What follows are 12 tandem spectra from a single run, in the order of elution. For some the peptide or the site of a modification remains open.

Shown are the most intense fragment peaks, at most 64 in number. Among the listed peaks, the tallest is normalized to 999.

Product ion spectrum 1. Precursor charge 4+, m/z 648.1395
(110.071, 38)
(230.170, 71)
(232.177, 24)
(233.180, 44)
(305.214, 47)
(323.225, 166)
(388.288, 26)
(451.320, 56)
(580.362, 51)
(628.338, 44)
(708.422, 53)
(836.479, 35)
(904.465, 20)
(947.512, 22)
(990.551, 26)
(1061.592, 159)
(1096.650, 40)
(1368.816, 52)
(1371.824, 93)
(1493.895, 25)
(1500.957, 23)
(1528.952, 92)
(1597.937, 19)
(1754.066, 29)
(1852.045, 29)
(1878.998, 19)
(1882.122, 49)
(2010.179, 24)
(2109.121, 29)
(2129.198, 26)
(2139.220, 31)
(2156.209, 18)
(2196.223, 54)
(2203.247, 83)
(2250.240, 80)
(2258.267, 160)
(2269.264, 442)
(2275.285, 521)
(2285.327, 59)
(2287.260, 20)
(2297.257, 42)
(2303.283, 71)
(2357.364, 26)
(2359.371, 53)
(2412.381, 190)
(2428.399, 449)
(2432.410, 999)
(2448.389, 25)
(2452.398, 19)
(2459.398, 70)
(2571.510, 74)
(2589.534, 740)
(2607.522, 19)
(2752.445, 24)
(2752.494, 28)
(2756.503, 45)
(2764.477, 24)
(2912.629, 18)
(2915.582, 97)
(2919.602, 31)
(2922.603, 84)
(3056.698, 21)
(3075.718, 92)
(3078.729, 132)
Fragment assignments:
y1 451.320
y2 580.362
y3 708.422
y4 836.479
y6 1061.592
y7 1493.895
b4 1096.650
b5 1528.952
b7 1754.066
b8 1882.122
b9 2010.179
b10 2139.220
y5-NH3 947.512
a5 1500.957
p 2589.534
whole tag 305.214
Candidate: [+304.2071]-TK[+304.2071]EEK[+304.2071]PQQQEK[+304.2071]
Match confidence: probable, 90%
Other contenders: nothing close

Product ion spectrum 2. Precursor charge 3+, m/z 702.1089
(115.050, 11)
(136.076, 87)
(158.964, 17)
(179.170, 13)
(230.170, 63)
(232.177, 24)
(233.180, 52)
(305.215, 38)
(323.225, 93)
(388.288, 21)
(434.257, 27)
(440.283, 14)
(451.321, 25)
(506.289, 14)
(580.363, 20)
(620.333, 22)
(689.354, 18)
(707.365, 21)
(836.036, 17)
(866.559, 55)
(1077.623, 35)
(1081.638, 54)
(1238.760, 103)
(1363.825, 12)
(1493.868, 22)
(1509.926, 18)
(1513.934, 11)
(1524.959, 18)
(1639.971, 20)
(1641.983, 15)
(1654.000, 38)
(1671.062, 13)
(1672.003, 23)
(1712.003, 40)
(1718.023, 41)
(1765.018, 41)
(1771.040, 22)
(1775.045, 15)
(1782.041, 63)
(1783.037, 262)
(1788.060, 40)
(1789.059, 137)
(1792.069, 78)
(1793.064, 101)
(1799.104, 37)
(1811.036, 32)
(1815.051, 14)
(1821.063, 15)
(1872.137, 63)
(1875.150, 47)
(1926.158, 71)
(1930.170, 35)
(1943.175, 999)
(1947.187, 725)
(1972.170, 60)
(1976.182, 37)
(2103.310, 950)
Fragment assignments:
y1 451.321
y2 580.363
y5 1238.760
y6 1671.062
y6^2 836.036
b1 434.257
b2 866.559
b5 1524.959
b6 1654.000
whole tag 305.215
Candidate: [+304.2071]-EK[+304.2071]PK[+304.2071]EEK[+304.2071]
Match confidence: unlikely, 20%
Other contenders: [+304.2071]-K[+304.2071]EPEK[+304.2071]EK[+304.2071] - unlikely, 10%; something else - likely, 70%
More than one peptide fits the precursor and some of the fragments.

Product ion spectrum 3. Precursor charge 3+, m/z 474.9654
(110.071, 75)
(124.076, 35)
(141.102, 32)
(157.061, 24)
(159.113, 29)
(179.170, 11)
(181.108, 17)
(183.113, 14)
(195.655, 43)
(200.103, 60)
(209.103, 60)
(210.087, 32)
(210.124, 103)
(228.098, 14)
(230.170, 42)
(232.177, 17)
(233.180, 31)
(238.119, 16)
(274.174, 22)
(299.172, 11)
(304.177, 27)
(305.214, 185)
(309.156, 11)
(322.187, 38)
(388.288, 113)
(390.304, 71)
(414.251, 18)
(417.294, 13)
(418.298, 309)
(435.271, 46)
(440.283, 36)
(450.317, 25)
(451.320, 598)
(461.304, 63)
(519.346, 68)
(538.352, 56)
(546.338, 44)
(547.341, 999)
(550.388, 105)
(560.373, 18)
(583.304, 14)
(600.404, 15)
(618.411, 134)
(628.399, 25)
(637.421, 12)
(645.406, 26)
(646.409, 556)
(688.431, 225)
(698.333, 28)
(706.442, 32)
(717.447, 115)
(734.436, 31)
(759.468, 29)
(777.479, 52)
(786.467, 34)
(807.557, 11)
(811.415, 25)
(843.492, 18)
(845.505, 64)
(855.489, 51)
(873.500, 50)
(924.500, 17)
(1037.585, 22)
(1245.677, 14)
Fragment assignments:
y1 451.320
y2 550.388
y3 637.421
y4 706.442
y5 777.479
b1 418.298
b2 547.341
b3 646.409
b4 717.447
b5 786.467
b6 873.500
y4-H2O 688.431
y5-H2O 759.468
b3-H2O 628.399
b6-H2O 855.489
a1 390.304
a2 519.346
a3 618.411
a6 845.505
internal S[-18.0106]S 157.061
internal AS[-18.0106]S-H2O 210.087
internal AS[-18.0106]S 228.098
whole tag 305.214
Candidate: [+304.2071]-IEVAS[-18.0106]SVK[+304.2071]
Match confidence: probable, 85%
Other contenders: something else - unlikely, 15%

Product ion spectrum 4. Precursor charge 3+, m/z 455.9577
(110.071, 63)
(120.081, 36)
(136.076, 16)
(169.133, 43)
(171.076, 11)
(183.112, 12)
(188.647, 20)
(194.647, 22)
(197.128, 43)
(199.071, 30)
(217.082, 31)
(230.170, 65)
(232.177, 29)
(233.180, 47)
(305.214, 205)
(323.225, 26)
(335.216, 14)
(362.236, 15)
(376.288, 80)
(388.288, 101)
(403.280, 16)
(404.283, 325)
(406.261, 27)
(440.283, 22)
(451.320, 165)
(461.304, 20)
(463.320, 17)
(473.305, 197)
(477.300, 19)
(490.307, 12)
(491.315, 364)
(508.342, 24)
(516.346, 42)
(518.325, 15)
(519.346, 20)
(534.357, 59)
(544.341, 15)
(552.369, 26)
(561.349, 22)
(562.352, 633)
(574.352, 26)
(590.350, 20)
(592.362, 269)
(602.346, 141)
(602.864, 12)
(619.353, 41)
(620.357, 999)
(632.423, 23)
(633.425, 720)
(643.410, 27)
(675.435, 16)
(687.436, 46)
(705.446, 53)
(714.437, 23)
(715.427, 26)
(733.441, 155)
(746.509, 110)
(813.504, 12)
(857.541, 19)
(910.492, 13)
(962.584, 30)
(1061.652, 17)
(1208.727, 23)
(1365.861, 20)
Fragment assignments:
y1 451.320
y2 534.357
y3 633.425
y4 746.509
y6 962.584
b1 404.283
b2 491.315
b3 620.357
b4 733.441
y2-H2O 516.346
y5-H2O 857.541
b2-H2O 473.305
b3-H2O 602.346
b4-H2O 715.427
a1 376.288
a2 463.320
a3 592.362
a4 705.446
p 1365.861
internal VT[-18.0106] 183.112
internal SE-H2O 199.071
internal SE 217.082
whole tag 305.214
Candidate: [+304.2071]-VSEIVT[-18.0106]K[+304.2071]
Match confidence: probable, 90%
Other contenders: nothing close

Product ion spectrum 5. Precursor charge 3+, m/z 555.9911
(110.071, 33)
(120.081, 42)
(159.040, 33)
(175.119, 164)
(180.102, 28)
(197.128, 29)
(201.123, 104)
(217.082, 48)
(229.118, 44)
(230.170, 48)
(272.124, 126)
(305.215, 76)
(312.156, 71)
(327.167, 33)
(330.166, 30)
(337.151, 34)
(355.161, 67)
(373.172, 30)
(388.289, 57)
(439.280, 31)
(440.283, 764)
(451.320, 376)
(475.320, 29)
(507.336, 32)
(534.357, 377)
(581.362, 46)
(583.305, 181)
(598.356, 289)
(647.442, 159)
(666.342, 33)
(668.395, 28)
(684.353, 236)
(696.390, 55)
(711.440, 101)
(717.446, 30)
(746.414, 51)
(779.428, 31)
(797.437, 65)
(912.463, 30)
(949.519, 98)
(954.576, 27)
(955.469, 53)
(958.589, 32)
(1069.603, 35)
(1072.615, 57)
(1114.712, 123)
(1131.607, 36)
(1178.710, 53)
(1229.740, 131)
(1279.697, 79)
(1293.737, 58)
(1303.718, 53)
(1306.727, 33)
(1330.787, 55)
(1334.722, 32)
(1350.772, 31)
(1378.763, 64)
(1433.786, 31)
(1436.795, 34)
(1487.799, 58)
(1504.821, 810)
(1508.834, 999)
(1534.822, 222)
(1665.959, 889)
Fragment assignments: -
Candidate: no reliable match

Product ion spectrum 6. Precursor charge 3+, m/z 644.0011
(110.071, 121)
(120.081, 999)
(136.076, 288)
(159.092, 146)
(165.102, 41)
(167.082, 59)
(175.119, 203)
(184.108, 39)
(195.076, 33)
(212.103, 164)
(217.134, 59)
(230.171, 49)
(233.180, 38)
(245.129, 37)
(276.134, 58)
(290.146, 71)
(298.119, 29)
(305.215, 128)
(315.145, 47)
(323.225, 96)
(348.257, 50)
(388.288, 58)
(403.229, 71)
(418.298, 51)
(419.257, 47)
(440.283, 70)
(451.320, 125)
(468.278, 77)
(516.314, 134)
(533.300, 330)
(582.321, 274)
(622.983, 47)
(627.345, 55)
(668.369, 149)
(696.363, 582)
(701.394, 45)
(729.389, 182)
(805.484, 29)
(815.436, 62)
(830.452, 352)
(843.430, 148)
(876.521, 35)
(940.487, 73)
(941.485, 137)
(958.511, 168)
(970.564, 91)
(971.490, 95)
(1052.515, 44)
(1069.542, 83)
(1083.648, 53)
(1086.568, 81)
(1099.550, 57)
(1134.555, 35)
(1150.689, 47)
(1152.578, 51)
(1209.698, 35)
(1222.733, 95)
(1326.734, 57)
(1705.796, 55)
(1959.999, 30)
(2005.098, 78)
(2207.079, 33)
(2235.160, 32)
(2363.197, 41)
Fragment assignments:
y1 175.119
y2 290.146
y3 403.229
y4 516.314
y6 830.452
y7 958.511
y8 1086.568
b1 419.257
b3 533.300
b4 696.363
b5 843.430
b6 971.490
b7 1099.550
y5-NH3 627.345
y7-NH3 941.485
y8-NH3 1069.542
a4 668.369
a5 815.436
internal FQ 276.134
internal QW 315.145
imm F 120.081
imm Y 136.076
imm W 159.092
whole tag 305.215
Candidate: [+304.2071]-NGGYFQQWQLLDR with an M+1 precursor
Match confidence: confident, 99%
Other contenders: nothing close

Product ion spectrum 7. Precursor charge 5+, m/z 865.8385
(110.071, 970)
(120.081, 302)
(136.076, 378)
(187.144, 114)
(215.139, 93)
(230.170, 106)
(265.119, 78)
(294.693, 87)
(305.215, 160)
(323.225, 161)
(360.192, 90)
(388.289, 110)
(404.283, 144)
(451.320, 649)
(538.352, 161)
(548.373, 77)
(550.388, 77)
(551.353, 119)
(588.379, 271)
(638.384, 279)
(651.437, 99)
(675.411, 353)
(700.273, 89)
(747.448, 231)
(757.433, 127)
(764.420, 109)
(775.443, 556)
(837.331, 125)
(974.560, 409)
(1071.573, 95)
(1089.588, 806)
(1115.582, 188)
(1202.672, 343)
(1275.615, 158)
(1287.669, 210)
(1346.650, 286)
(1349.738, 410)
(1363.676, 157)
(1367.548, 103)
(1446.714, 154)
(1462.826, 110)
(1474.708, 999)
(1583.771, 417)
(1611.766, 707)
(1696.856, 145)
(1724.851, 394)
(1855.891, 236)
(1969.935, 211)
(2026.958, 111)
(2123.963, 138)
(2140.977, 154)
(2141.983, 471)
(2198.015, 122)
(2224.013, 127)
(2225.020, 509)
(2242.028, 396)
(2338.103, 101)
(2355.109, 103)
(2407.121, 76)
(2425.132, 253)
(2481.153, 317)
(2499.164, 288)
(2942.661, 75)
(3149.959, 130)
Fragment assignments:
y1 451.320
y2 588.379
y2^2 294.693
y3 675.411
y6 974.560
y7 1089.588
y8 1202.672
y9 1349.738
y10 1462.826
b1 404.283
b2 551.353
b3 638.384
b4 775.443
b7 1115.582
b8 1275.615
b9 1346.650
b10 1474.708
b11 1611.766
b12 1724.851
b13 1855.891
b14 1969.935
b15 2026.958
b16 2141.983
y7-H2O 1071.573
b4-H2O 757.433
b16-H2O 2123.963
b17-H2O 2225.020
b18-H2O 2338.103
b19-H2O 2425.132
a4 747.448
a10 1446.714
a11 1583.771
a12 1696.856
internal TL-CO 187.144
internal TL 215.139
internal YT 265.119
internal PQDC[+57.0215]AQ 700.273
imm H 110.071
imm F 120.081
imm Y 136.076
whole tag 305.215
Candidate: [+304.2071]-VFSHPQDC[+57.0215]AQHLMNGDTLSGVYTIFLN[+0.9840]GELSHK[+304.2071]
Match confidence: confident, 99%
Other contenders: nothing close

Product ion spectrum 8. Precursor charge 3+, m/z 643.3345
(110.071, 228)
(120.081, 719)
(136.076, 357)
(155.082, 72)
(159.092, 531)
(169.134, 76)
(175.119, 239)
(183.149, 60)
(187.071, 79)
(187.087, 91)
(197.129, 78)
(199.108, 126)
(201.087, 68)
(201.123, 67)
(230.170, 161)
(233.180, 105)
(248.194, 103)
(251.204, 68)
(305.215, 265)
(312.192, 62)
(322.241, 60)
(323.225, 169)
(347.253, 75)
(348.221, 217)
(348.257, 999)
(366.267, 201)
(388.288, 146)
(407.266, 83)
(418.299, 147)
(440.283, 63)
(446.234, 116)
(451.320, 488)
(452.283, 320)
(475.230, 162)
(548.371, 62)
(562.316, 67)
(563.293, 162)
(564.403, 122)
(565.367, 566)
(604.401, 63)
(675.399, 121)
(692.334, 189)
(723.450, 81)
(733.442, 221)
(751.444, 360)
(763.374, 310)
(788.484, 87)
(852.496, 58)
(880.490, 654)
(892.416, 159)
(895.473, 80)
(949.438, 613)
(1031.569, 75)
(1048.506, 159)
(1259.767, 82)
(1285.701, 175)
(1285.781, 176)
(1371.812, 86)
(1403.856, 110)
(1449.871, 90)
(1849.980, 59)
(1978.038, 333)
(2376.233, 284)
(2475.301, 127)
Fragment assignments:
y1 175.119
y4 563.293
y5 692.334
y6 763.374
y7 892.416
y8 949.438
y9 1048.506
b1 452.283
b2 565.367
b3 751.444
b4 880.490
b3-H2O 733.442
a3 723.450
a4 852.496
internal GE 187.071
internal EA 201.087
imm F 120.081
imm W 159.092
whole tag 305.215
Candidate: [+304.2071]-FLWEVGEAEAW[+31.9898]VR
Match confidence: probable, 85%
Other contenders: something else - unlikely, 15%

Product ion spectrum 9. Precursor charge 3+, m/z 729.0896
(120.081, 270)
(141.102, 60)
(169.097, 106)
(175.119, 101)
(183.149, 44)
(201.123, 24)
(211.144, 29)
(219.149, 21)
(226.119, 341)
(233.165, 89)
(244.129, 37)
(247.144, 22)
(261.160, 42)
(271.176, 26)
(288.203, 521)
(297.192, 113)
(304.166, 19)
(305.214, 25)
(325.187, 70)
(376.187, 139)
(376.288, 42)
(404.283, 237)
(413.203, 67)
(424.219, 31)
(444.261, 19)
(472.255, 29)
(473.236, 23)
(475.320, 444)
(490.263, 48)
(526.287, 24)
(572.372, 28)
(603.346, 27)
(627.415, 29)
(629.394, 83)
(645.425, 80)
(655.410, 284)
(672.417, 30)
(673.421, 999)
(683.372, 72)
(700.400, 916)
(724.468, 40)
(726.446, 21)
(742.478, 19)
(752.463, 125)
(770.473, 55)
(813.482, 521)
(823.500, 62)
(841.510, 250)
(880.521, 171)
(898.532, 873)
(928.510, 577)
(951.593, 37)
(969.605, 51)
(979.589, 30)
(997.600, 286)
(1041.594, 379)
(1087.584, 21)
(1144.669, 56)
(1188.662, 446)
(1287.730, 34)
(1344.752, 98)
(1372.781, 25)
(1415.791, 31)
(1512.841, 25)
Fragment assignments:
y1 175.119
y2 288.203
y4 490.263
y5 603.346
y6 700.400
y7 813.482
y8 928.510
y9 1041.594
y10 1188.662
y11 1287.730
y12 1344.752
y13 1415.791
y14 1512.841
b1 404.283
b2 475.320
b3 572.372
b4 673.421
b5 770.473
b6 841.510
b7 898.532
b8 997.600
b9 1144.669
b11 1372.781
y2-NH3 271.176
y4-H2O 472.255
y4-NH3 473.236
y6-NH3 683.372
b4-H2O 655.410
b5-H2O 752.463
b6-H2O 823.500
b7-H2O 880.521
b8-H2O 979.589
a1 376.288
a4 645.425
a5 742.478
a8 969.605
internal AP-CO 141.102
internal AP 169.097
internal IP-CO 183.149
internal IS 201.123
internal IP 211.144
internal VF-CO 219.149
internal PAG 226.119
internal FI-CO 233.165
internal VF 247.144
internal FI 261.160
internal GVF 304.166
internal PAGV 325.187
internal FID 376.187
internal PISN[+0.9840] 413.203
internal PTPAG 424.219
internal PISN[+0.9840]I 526.287
imm F 120.081
whole tag 305.214
Candidate: [+304.2071]-VAPTPAGVFIDIPISN[+0.9840]IR
Match confidence: confident, 99%
Other contenders: nothing close

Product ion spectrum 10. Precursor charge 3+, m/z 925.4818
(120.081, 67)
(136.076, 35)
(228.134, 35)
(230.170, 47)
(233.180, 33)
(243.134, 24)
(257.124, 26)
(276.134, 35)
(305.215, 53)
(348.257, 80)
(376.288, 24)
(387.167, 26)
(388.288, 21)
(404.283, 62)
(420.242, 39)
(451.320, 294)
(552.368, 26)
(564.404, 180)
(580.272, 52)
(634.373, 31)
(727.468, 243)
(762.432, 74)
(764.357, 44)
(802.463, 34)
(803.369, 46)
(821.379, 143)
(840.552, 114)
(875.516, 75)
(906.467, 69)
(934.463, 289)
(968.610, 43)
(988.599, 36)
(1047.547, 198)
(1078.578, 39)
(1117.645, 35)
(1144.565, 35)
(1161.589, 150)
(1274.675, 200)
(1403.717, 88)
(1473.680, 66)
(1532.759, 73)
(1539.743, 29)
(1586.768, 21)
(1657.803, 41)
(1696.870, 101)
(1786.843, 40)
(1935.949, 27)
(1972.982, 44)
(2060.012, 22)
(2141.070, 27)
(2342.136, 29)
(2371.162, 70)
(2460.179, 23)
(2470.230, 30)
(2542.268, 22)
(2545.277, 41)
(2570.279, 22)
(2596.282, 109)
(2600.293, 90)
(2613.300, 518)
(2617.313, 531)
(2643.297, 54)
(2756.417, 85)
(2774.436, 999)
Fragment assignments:
y1 451.320
y2 552.368
y4 802.463
y6 1078.578
y10 1473.680
y11 1586.768
y12 1657.803
y13 1786.843
y16 2141.070
y18 2371.162
b1 404.283
b3 634.373
b4 762.432
b5 875.516
b6 988.599
b7 1117.645
b13 1696.870
b15 1972.982
b16 2060.012
a1 376.288
p 2774.436
imm F 120.081
imm Y 136.076
whole tag 305.215
Candidate: [+304.2071]-VTEQLIEAISNGDFESYTK[+304.2071] with a sodium ion in place of a proton (+21.982 Da) (unlocalised)
Match confidence: probable, 90%
Other contenders: nothing close

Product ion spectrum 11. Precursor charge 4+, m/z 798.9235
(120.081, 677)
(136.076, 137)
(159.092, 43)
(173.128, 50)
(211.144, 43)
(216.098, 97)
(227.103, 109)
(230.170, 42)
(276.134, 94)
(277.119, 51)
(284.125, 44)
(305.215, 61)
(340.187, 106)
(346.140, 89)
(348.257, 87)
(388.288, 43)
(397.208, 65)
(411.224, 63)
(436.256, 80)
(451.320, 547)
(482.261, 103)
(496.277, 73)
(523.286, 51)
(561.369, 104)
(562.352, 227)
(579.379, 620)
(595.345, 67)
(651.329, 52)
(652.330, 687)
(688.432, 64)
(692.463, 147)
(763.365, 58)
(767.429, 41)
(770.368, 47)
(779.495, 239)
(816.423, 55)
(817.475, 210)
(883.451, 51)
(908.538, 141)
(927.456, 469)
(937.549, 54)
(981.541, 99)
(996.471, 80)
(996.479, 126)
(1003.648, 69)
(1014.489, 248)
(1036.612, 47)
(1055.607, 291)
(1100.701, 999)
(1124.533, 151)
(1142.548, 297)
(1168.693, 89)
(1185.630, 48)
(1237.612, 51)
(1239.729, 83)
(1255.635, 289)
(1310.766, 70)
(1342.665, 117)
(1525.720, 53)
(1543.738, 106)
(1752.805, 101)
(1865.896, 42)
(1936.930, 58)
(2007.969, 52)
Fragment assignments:
y1 451.320
y2 579.379
y3 692.463
y4 779.495
y5 908.538
y6 1055.607
y7 1168.693
y8 1239.729
y9 1310.766
b1 436.256
b2 523.286
b3 652.330
b5 927.456
b6 1014.489
b7 1142.548
b8 1255.635
b9 1342.665
b11 1543.738
y2-H2O 561.369
y2-NH3 562.352
b6-H2O 996.479
b7-H2O 1124.533
b8-H2O 1237.612
b11-H2O 1525.720
b13-NH3 1752.805
b14-NH3 1865.896
b15-NH3 1936.930
b16-NH3 2007.969
internal QS 216.098
internal PE 227.103
internal FQ 276.134
internal EF 277.119
internal PEL 340.187
internal PELA 411.224
internal PELAA 482.261
internal PELAAI 595.345
imm F 120.081
whole tag 305.215
Candidate: [+304.2071]-MSEFQSQISSNPELAAIFESIQK[+304.2071]
Match confidence: confident, 99%
Other contenders: nothing close

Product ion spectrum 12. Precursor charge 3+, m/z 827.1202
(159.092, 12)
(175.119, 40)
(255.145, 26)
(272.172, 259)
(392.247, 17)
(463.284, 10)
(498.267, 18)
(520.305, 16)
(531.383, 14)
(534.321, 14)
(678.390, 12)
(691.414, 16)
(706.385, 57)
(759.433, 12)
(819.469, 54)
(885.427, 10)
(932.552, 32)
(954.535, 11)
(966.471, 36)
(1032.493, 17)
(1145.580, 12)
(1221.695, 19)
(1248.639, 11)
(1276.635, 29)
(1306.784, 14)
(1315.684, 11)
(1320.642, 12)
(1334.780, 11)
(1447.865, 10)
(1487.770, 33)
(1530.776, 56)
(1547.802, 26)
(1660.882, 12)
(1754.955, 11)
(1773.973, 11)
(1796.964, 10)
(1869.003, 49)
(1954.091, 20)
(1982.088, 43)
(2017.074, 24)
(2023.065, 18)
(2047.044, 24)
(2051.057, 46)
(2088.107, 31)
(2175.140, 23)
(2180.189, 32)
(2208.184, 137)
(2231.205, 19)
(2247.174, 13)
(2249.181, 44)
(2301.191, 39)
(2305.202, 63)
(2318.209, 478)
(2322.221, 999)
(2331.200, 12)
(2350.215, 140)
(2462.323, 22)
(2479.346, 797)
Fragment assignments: -
Candidate: unassigned

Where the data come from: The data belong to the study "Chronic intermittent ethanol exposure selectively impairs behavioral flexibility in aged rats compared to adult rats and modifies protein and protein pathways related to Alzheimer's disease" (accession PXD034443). The sample analysed here came from Rattus norvegicus. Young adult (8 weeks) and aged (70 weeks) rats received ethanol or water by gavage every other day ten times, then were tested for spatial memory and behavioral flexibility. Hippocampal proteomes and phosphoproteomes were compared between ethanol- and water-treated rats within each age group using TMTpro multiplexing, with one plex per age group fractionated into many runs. Sample conditions: material: hippocampus; time: aged (70 weeks old at start); tmt mix: ethanol gavage and water gavage rats; fraction: 7. Enzyme used for proteolysis: trypsin. Note that the instrument was Q Exactive HF.